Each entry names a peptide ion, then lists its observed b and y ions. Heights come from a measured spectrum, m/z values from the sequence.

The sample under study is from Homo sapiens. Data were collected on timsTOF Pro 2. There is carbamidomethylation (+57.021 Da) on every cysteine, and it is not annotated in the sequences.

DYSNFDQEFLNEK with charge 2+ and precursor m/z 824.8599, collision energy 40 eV
279.10 100 b2
366.13 57 b3
390.20 49 y3
503.28 31 y4
627.24 38 b5
650.35 61 y5
779.39 84 y6
907.45 30 y7
1022.48 32 y8
1169.55 30 y9
1283.59 29 y10
1370.62 33 y11

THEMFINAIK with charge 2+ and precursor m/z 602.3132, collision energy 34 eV
331.23 81 y3
445.28 57 y4
499.20 57 b4
558.36 61 y5
646.27 70 b5
705.43 93 y6
759.35 100 b6
836.47 51 y7
873.39 40 b7
944.43 27 b8
965.51 54 y8
1057.51 48 b9

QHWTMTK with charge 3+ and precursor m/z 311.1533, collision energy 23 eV
133.57 6 b2++
248.16 100 y2
266.12 70 b2
379.20 41 y3
452.20 13 b3
480.25 43 y4
553.25 52 b4
666.33 35 y5
785.34 27 b6

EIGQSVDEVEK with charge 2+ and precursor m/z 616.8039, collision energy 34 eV
276.16 56 y2
504.27 45 y4
515.25 60 b5
619.29 64 y5
718.36 96 y6
805.39 65 y7
933.45 47 y8
990.47 100 y9
1103.56 70 y10

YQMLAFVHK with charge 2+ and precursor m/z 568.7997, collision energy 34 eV
284.17 65 y2
292.13 70 b2
423.17 65 b3
530.31 51 y4
601.35 34 y5
607.29 53 b5
714.43 72 y6
845.47 100 y7
973.53 31 y8

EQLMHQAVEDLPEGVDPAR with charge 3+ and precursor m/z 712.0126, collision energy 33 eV
343.21 35 y3
371.19 9 b3
419.70 39 b7++
420.71 24 y8++
458.24 27 y4
469.23 34 b8++
477.26 23 y9++
533.75 27 b9++
557.30 20 y5
591.27 32 b10++
599.29 20 y11++
614.33 47 y6
639.29 19 b5
647.81 25 b11++
648.83 34 y12++
743.37 25 y7
760.86 28 b13++
767.35 32 b6
789.37 17 b14++
816.90 17 y15++
838.39 15 b7
840.42 100 y8
882.42 15 y16++
937.46 21 b8
938.96 28 y17++
953.51 8 y9
1066.50 14 b9
1068.53 14 y10
1181.53 13 b10
1197.57 14 y11
1294.61 18 b11

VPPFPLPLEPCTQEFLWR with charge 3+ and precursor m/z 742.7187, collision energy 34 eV
538.30 100 b5
621.35 69 y4
651.39 64 b6
750.39 88 y5
861.52 44 b8
979.50 82 y7
990.57 57 b9
1236.58 46 y9

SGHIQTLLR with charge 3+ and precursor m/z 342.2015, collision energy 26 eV
282.12 62 b3
288.20 73 y2
372.24 13 y6++
395.20 53 b4
401.29 81 y3
469.28 99 y8++
502.33 100 y4
523.26 45 b5
624.31 29 b6
630.39 71 y5
743.48 53 y6

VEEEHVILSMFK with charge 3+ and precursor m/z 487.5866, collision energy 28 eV
512.25 60 y4
624.26 100 b5
681.34 59 y11++
723.33 84 b6
738.42 53 y6
837.49 50 y7
1103.59 62 y9

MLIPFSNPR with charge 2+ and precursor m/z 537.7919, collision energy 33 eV
245.13 24 b2
272.17 9 y2
358.22 24 b3
473.25 20 y4
620.32 35 y5
717.37 100 y6
830.45 23 y7
943.54 12 y8

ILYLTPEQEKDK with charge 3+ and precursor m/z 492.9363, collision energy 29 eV
390.23 66 y3
390.24 52 b3
437.22 54 y7++
487.74 85 y8++
519.28 29 y4
604.37 34 b5
625.82 65 y10++
647.34 53 y5
682.36 52 y11++
776.38 17 y6
873.43 100 y7
974.48 71 y8
1087.56 41 y9
1087.57 14 b9